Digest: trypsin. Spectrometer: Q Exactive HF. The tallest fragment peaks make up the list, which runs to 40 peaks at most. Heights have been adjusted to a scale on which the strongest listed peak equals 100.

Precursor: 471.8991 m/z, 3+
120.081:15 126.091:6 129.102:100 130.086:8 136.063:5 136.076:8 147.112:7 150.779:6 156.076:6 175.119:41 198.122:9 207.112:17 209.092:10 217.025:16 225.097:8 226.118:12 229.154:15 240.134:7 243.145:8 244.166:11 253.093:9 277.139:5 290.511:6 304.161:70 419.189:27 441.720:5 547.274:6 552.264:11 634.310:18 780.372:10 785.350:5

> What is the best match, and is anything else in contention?
#1 GSHRNLDSKDER, confident, 99%

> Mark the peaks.
y1 (175.119) | y2 (304.161) | y3 (419.189) | y4 (547.274) | b5 (552.264) | y5 (634.310) | b7 (780.372)

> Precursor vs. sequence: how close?
Theoretical m/z 471.8992; mass error -0.1 ppm.

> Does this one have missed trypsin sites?
The enzyme failed to cut after R4 and K9, giving a count of 2.